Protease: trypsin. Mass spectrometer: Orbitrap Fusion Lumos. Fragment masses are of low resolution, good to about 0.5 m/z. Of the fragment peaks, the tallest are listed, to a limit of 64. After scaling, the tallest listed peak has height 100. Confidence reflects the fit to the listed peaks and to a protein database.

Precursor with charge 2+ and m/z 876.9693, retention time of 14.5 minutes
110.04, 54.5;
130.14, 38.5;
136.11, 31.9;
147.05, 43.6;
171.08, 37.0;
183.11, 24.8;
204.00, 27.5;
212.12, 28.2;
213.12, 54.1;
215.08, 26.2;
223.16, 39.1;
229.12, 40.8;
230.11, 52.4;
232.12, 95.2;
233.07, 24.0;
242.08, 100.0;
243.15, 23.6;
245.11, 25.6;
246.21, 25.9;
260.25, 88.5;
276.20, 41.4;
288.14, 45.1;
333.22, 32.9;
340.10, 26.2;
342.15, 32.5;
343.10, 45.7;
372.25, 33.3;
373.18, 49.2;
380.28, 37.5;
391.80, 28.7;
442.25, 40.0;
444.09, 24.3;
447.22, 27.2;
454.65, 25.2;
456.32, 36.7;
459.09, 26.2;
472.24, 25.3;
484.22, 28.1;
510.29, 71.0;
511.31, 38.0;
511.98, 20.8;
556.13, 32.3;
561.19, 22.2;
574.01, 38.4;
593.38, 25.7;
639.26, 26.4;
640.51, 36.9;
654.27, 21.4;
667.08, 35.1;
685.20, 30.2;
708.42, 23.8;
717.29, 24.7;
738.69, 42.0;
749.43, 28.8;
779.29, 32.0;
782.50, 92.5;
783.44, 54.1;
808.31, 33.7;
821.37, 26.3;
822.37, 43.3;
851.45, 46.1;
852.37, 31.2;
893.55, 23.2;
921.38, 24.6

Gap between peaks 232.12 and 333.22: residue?
The gap amounts to 101.10; the matching residue is threonine (T) at residue mass 101.05.

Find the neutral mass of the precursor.
Mass (neutral) 1751.924 Da, computed as (m/z − 1.00728) × 2.

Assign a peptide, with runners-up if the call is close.
AC(+57.02)TQLVDNLVEHILK, probability 99%

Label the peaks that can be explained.
110.04 imm(H); 147.05 y1; 204.00 a2; 232.12 b2; 242.08 y2-H2O; 260.25 y2; 333.22 b3; 373.18 y3; 444.09 b4-NH3; 510.29 y4; 556.13 b5-H2O; 639.26 y5; 851.45 y7; 852.37 y7 M+1